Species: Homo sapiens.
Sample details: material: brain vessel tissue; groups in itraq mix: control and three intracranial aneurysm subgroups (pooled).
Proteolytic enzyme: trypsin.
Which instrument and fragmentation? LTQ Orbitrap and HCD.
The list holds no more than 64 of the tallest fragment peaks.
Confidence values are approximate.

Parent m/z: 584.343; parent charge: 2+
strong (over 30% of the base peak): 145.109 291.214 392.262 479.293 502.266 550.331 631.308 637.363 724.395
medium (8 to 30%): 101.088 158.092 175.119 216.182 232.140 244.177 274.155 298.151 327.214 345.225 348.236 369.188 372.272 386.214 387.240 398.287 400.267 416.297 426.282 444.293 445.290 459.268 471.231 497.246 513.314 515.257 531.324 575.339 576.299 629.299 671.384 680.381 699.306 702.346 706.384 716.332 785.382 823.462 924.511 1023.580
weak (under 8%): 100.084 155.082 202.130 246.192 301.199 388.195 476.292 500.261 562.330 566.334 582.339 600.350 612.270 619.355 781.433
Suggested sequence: [iTRAQ4plex]-VTVSSASTK[iTRAQ4plex] (99%)
Modified residues: an iTRAQ 4-plex tag on the N-terminus and an iTRAQ 4-plex tag on K9 | Formula: C44[13C]6H90N12[15N]2O17 | Monoisotopic mass: 1166.6750 Da | From protein: Immunoglobulin gamma-1 heavy chain (P0DOX5) | Protein positions: 115-123 | Precursor neutral mass: 1166.671 Da | Residues the ladder does not order: none
Interpreted peaks:
145.109 whole tag
216.182 a1
244.177 b1
291.214 y1
327.214 b2-18
345.225 b2
392.262 y2
416.297 a3
426.282 b3-18
444.293 b3
479.293 y3
513.314 b4-18
531.324 b4
550.331 y4
575.339 precursor-18^2+
600.350 b5-18
619.355 y5-18
637.363 y5
671.384 b6-18
706.384 y6-18
724.395 y6
823.462 y7
924.511 y8